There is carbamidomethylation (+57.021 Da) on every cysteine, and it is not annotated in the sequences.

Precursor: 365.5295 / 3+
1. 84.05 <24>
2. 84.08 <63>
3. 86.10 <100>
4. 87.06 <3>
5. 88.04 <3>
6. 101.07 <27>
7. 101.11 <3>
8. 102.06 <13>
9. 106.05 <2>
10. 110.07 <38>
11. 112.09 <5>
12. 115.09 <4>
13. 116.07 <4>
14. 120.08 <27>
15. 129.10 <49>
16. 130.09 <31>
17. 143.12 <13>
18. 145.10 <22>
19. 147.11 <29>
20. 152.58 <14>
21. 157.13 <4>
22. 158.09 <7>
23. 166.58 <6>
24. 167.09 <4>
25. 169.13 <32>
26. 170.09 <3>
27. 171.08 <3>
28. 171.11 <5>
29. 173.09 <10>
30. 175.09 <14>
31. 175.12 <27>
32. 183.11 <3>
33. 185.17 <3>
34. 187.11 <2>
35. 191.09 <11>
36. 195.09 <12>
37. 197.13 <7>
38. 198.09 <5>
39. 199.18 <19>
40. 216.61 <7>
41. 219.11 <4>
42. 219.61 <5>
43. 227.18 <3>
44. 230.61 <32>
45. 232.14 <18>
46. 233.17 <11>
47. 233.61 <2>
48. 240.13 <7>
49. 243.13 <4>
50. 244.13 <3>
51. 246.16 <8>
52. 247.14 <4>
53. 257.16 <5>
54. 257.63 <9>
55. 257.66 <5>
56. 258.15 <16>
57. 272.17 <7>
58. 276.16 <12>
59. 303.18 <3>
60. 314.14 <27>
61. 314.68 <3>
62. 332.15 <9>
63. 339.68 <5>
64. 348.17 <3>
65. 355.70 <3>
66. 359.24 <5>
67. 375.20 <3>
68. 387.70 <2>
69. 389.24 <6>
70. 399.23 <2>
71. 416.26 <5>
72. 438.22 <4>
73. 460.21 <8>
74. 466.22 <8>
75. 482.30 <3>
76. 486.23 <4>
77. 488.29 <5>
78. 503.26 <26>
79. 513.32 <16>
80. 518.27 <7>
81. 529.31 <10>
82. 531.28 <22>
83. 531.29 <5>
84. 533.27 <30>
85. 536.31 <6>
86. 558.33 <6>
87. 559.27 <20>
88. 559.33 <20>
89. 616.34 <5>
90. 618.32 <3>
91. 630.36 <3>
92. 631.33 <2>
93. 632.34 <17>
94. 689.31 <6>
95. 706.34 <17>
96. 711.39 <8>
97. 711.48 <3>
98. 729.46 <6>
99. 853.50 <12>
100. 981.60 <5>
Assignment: HGHQVFIEK
Match probability: 99%
Formula: C50H75N15O13; Calculated mass: 1093.5669 Da; Error: -0.2 ppm; Backbone bonds with an ion: 7 of 8; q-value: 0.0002; Order not fixed by the main ion series: H1-G2
Peaks accounted for: imm(L/I) (86.10), imm(K-NH3) (84.08), y1-H2O (129.10), imm(H) (110.07), b4++ (230.61), y1-NH3 (130.09), y1 (147.11), imm(F) (120.08), imm(Q) (101.07), b3-H2O (314.14), imm(E-H2O) (84.05), a5 (531.28), b5 (559.27), b6 (706.34), y2-H2O (258.15), imm(E) (102.06), y2 (276.16), b2 (195.09), b3 (332.15), b4 (460.21), b3++ (166.58), y4 (536.31), b6-NH3 (689.31), y3 (389.24), internal-QVFI (488.29), a2 (167.09), imm(K) (101.11)

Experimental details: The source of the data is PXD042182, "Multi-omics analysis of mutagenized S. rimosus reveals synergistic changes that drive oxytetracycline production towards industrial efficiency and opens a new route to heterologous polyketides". This one is from Streptomyces rimosus subsp. rimosus. Experimental condition: material: cells. Digest: trypsin. What were the spectra measured on? Q Exactive HF. Processing: isotope clusters collapsed and converted to charge 1; other peaks left as measured.